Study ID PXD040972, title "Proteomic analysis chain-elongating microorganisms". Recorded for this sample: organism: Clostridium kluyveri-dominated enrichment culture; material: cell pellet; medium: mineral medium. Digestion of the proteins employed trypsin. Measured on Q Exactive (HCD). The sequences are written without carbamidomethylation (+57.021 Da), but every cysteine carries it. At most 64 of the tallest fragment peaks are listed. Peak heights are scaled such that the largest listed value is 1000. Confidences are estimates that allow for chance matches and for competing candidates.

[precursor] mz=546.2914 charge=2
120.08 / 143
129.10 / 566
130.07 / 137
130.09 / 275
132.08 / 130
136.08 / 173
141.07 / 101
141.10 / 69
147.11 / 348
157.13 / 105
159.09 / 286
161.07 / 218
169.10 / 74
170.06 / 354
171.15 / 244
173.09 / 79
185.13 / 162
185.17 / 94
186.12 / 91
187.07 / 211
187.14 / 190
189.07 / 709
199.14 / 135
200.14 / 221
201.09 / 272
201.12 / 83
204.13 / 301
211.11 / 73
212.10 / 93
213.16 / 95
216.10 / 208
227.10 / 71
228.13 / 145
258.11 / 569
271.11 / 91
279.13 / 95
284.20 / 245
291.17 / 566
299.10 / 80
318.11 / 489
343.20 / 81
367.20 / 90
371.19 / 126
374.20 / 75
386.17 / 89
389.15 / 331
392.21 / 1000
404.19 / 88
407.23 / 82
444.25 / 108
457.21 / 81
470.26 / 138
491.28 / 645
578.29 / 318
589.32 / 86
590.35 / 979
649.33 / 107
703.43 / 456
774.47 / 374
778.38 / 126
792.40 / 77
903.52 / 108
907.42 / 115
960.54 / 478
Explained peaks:
ion	m/z
y1-H2O	129.10
y1-NH3	130.09
y1	147.11
AI-CO internal	157.13
a2	161.07
VV-CO internal	171.15
EA-CO internal	173.09
AI internal	185.13
IV-CO internal	185.17
y2-H2O	186.12
GE internal	187.07
b2	189.07
VV internal	199.14
EA internal	201.09
VT internal	201.12
y2	204.13
IV internal	213.16
GEA internal	258.11
AIV internal	284.20
y3	291.17
b3	318.11
GEAI internal	371.19
y4-H2O	374.20
b4	389.15
y4	392.21
y5	491.28
y6	590.35
y7	703.43
y8	774.47
y9	903.52
y10	960.54
Best match: MGEAIVVTSGK, 99%
Mods: none
Formula: C46H82N12O16S
Monoisotopic mass: 1090.5692 Da
Error: -0.9 ppm